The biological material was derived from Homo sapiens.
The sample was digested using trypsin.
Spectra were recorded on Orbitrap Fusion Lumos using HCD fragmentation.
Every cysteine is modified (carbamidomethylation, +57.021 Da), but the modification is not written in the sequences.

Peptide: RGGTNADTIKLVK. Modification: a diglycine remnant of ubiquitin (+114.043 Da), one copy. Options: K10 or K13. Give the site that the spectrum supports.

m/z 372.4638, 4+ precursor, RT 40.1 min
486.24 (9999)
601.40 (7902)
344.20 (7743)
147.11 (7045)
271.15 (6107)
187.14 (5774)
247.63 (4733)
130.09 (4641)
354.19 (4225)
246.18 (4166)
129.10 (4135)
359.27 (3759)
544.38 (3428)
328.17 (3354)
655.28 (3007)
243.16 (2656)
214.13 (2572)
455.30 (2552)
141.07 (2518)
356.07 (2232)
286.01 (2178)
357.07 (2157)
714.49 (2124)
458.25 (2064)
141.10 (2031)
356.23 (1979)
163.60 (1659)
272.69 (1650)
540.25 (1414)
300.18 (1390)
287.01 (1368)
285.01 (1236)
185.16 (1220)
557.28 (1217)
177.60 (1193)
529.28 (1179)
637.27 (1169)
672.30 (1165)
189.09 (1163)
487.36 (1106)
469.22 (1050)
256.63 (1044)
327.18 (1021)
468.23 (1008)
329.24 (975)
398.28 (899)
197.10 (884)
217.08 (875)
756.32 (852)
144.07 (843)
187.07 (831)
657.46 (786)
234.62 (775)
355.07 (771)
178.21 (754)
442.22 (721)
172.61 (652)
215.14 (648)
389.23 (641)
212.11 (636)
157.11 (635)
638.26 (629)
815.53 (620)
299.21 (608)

y1 at 147.11, y2 at 246.18 and y3 at 359.27 can be matched with the modification on K10, but not with it on K13. The answer is K10, corresponding to RGGTNADTIK[GG]LVK.

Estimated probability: 99%
Fragment annotation: 129.10 is y1-H2O, 130.09 is y1-NH3, 147.11 is y1, 177.60 is b4-H2O 2+, 187.07 is internal AD, 187.14 is internal TI-CO, 189.09 is internal DT-CO, 197.10 is b2-NH3, 214.13 is b2, 215.14 is internal TI, 217.08 is internal DT, 234.62 is b5-H2O 2+, 243.16 is a3, 246.18 is y2, 271.15 is b3, 354.19 is b4-H2O, 356.23 is internal IK[GG], 359.27 is y3, 455.30 is internal K[GG]LV, 458.25 is a5, 468.23 is b5-H2O, 469.22 is b5-NH3, 486.24 is b5, 529.28 is a6, 540.25 is b6-NH3, 557.28 is b6, 601.40 is y4, 655.28 is b7-NH3, 672.30 is b7, 714.49 is y5, 756.32 is b8-NH3, 815.53 is y6